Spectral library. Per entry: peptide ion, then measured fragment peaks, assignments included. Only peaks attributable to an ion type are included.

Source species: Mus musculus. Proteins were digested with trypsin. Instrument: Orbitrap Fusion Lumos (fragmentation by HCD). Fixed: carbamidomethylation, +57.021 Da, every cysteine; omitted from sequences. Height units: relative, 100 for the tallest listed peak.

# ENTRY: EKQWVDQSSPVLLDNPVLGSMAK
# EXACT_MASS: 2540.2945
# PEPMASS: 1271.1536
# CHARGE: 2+
Product m/z RA          annotation
-----------------------------------
129.1020    28          y1-H2O
147.1128    15          y1
169.1343    16          internal PV-CO
197.1286    17          internal PV
218.1502    24          y2
240.1348    53          b2-H2O
258.1475    45          b2
286.1573    10          internal WV
287.1524    20          internal QW-CO
310.2126    16          internal PVL
315.1452    32          internal QW
349.1906    21          y3
368.1938    30          b3-H2O
386.2048    69          b3
414.2168    23          internal QWV
426.1993    12          internal DNPV
436.2274    28          y4
493.2458    86          y5
529.2447    13          internal QWVD
544.2900    14          a4
554.2778    23          b4-H2O
572.2878    29          b4
606.3305    77          y6
643.3538    13          a5
652.3684    22          internal PVLLDN
653.3487    28          b5-H2O
671.3497    31          b5
705.3874    11          y7
768.3650    16          b6-H2O
785.4138    10          y8-NH3
786.3815    34          b6
802.4495    100         y8
899.4716    14          y9-NH3
914.4323    13          b7
916.4924    66          y9
917.4956    67          y9 iso1
983.4598    11          b8-H2O
1031.5221   36          y10
1032.5226   42          y10 iso1
1070.4897   16          b9-H2O
1088.5143   16          b9
1144.6066   32          y11
1145.6042   42          y11 iso1
1257.6705   28          y12
1284.6102   13          b11
1453.8096   45          y14
1540.8489   21          y15
1625.8378   10          b14
1627.8477   22          y16
1739.8804   30          b15
ID confidence: 99%